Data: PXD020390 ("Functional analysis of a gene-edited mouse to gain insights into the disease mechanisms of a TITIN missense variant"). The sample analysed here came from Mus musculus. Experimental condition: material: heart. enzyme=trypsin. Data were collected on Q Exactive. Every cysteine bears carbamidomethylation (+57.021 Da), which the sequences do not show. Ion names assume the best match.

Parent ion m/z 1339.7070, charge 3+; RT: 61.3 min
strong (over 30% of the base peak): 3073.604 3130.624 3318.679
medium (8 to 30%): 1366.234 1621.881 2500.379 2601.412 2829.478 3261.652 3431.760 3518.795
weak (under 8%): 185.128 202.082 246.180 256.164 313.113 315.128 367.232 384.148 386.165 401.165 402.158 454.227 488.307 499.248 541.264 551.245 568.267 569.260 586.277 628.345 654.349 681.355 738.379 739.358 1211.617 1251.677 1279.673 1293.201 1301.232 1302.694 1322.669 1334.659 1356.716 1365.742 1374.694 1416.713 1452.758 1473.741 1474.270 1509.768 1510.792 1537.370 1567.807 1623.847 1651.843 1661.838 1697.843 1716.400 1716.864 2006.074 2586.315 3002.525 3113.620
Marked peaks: 185.128 b2 | 202.082 internal NS | 246.180 y2 | 256.164 b3 | 315.128 internal AEN | 386.165 internal AAEN | 402.158 internal AENS | 488.307 y4 | 499.248 b5 | 568.267 b6-H2O | 569.260 b6-NH3 | 586.277 b6 | 681.355 b7-H2O | 738.379 b8-H2O | 739.358 b8-NH3 | 1211.617 y10 | 1301.232 y23 2+ | 1356.716 y24-H2O 2+ | 1365.742 y24 2+ | 1366.234 y24 2+ iso1 | 1621.881 y14 | 1716.400 y31 2+ | 2006.074 y17 | 2500.379 y22 | 2601.412 y23 | 2829.478 y25 | 3073.604 y27 | 3113.620 y28-NH3 | 3130.624 y28 | 3261.652 y29 | 3318.679 y30 | 3431.760 y31 | 3518.795 y32
Best candidate: IAAENSIGMGPFVETPNALVIRDPITVPERPEDLEVK
ID confidence: 0.90
PTMs: none
Chemical formula: C178H290N46O57S
Calculated monoisotopic mass: 4016.0929 Da
Precursor error: +1.6 ppm
Share of listed intensity explained: 82%
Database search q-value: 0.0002
From protein: Titin (Ttn, A2ASS6)
Neutral mass: 4016.099 Da
Order not fixed by the main ion series: I1-A2, E4-N5, P11-F12, P16-V20, I21-D23, P24-V27, P28-D33, L34-E35, V36-K37